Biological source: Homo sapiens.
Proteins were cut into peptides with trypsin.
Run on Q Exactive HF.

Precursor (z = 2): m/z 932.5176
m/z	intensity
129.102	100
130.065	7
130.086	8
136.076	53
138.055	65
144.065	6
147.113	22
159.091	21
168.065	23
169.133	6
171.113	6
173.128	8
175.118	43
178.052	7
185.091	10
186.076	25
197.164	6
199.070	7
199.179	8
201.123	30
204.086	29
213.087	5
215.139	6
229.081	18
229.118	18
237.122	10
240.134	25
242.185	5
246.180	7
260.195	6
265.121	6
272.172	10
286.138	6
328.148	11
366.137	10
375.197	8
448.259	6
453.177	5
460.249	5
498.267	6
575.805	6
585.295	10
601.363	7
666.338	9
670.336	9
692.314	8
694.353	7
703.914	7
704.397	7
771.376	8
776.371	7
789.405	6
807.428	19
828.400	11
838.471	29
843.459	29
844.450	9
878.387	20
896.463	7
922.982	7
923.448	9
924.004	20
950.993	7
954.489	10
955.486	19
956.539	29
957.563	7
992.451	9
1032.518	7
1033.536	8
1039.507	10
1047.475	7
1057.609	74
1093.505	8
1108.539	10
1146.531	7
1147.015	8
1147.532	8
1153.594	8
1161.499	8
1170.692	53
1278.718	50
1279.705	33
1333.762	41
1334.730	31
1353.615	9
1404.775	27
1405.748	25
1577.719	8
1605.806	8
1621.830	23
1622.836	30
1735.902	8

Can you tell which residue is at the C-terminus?
Arginine (R).

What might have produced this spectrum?
1. KLW[+31.9898]AYLTINQLLAER (0.90)

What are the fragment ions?
Y immonium (136.076); W immonium (159.091); y1 (175.118); b2 (242.185); y3 (375.197); int W[+31.9898]AY (453.177); b3 (460.249); y5 (601.363); b5 (694.353); b6 (807.428); y7 (843.459); prec-NH3^2 (924.004); y8 (956.539); y9 (1057.609); y10 (1170.692); y11 (1333.762); y12 (1404.775); y13-NH3 (1605.806); y13 (1622.836); y14 (1735.902)

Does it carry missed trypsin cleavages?
Yes, 1: after K1.

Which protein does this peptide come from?
Inter-alpha-trypsin inhibitor heavy chain H2 (ITIH2, P19823), residues 582 to 596.